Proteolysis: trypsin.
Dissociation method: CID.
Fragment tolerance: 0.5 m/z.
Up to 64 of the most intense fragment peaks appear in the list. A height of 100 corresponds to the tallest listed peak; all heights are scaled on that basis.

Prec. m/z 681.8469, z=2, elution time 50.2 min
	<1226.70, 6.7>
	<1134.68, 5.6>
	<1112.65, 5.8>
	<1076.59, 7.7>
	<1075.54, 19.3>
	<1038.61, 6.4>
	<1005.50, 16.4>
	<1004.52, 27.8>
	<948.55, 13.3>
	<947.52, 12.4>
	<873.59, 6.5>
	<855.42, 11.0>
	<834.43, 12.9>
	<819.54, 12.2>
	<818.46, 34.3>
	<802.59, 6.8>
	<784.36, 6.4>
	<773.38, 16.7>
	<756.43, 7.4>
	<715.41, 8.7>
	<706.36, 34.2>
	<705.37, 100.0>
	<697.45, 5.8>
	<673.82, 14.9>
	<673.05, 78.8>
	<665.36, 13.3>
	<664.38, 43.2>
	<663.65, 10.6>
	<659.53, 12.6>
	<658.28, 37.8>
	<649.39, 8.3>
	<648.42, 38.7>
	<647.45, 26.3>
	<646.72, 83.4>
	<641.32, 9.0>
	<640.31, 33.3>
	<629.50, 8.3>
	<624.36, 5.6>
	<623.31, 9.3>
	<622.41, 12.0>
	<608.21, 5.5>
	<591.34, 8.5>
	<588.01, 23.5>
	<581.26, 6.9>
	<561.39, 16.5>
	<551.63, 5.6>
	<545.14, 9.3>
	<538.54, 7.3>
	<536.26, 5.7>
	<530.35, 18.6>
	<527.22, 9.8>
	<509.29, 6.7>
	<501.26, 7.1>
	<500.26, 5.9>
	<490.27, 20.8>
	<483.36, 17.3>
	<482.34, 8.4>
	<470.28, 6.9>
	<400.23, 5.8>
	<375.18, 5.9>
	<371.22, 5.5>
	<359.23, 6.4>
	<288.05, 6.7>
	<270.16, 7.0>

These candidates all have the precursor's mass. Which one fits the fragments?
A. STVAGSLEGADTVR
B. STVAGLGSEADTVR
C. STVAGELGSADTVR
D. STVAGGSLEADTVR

Answer: C, STVAGELGSADTVR. The counts of b and y ions that match are 12 for A, 14 for B, 18 for C and 13 for D.

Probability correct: 99%
Matched peaks: 270.16 b3-H2O, 288.05 b3, 359.23 b4, 375.18 y3, 490.27 y4, 527.22 b6-H2O, 545.14 b6, 561.39 y5, 588.01 y12^2, 629.50 y13-H2O^2, 640.31 b7-H2O, 641.32 b7-H2O isotope, 648.42 y6, 649.39 y6 isotope, 658.28 b7, 673.05 precursor-H2O^2, 697.45 b8-H2O, 705.37 y7, 706.36 y7 isotope, 715.41 b8, 784.36 b9-H2O, 818.46 y8, 819.54 y8 isotope, 855.42 b10-H2O, 873.59 b10, 947.52 y9, 1004.52 y10, 1005.50 y10 isotope, 1075.54 y11, 1076.59 y11 isotope